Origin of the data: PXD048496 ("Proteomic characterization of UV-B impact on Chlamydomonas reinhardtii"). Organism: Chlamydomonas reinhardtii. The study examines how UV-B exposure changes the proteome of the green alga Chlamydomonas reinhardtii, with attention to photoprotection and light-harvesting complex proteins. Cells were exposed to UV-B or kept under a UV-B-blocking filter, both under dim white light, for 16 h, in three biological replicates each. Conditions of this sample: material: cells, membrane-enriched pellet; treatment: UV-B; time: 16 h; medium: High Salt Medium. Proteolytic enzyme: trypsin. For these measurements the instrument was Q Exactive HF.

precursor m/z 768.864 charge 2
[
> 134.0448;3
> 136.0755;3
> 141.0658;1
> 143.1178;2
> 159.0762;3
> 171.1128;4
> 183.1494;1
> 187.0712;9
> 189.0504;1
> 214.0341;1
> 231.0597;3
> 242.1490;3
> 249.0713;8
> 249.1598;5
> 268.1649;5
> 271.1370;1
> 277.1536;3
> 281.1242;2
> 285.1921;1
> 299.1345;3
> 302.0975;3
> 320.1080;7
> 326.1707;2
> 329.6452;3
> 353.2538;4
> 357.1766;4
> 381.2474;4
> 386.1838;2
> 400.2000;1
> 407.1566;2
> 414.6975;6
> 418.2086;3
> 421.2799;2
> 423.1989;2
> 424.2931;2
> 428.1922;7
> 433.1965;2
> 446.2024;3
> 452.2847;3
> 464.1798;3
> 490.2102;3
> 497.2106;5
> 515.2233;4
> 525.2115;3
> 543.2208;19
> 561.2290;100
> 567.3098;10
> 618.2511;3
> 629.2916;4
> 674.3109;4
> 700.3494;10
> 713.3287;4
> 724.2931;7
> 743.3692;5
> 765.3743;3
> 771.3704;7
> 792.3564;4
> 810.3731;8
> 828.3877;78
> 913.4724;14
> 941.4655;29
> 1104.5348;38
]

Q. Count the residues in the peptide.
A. It contains 15 residues.

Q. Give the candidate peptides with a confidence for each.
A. LYPGGSFDPLGLADD
Match probability: 99%
Also possible: nothing close

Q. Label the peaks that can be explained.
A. 134.0448 = y1; 136.0755 = immonium Y; 231.0597 = y2-18; 249.0713 = y2; 249.1598 = a2; 277.1536 = b2; 302.0975 = y3-18; 320.1080 = y3; 433.1965 = y4; 490.2102 = y5; 700.3494 = y7; 1104.5348 = b11

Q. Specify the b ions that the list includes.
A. b2 and b11.

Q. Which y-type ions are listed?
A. y1, y2, y3, y4, y5 and y7.

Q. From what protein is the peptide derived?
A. Chlorophyll a-b binding protein, chloroplastic (LhcII-4, Q93VE0), residues 180 to 194.

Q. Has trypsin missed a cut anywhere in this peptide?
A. The peptide contains none.